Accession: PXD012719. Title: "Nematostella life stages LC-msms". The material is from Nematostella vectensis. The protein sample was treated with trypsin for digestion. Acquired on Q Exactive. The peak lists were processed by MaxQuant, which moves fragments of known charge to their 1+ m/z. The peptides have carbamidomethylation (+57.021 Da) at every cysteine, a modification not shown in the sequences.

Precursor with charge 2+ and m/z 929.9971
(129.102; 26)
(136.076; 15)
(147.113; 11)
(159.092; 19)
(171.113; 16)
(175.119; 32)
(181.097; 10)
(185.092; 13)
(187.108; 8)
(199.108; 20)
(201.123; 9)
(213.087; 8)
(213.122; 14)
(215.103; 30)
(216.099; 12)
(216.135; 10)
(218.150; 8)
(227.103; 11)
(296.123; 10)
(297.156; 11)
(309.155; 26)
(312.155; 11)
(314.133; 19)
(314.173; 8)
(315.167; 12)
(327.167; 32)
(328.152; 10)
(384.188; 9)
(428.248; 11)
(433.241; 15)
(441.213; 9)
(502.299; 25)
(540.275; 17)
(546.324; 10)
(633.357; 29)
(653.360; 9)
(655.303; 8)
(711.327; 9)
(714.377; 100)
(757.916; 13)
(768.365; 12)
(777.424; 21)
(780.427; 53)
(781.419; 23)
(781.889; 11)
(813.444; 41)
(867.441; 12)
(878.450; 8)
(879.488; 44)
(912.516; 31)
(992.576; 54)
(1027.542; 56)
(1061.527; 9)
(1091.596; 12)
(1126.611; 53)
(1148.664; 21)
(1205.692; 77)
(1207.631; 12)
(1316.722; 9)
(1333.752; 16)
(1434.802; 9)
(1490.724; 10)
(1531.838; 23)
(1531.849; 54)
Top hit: (ac)-AVDPTQGGVLVFSLNTAK (confident, 99%)
Formula: C83H135N21O27
Mass error: -2.1 ppm
Explained intensity: 48%
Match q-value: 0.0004
Source protein: ribose-phosphate diphosphokinase (NEMVEDRAFT_v1g238966, A7RKP7)
Protein positions: 2-19
Observed mass: 1857.980 Da
Residues the ladder does not order: A1-V2, G8-V9, N15-T16
Fragment matches:
129.102  y1-H2O+
147.113  y1+
201.123  y2-NH3+
213.122  b2+
218.150  y2+
296.123  internal DPT-H2O
297.156  internal SLN-H2O
309.155  internal PTQ-H2O
312.155  internal VDP
314.133  internal DPT
315.167  internal SLN
327.167  internal PTQ
328.152  b3+
384.188  internal PTQG
433.241  y4+
441.213  internal PTQGG
540.275  internal PTQGGV
546.324  y5+
633.357  y6+
711.327  b7+
757.916  y15-NH3++
780.427  y7+
879.488  y8+
992.576  y9+
1148.664  y11+
1205.692  y12+
1316.722  y13-NH3+
1333.752  y13+
1434.802  y14+
1531.849  y15+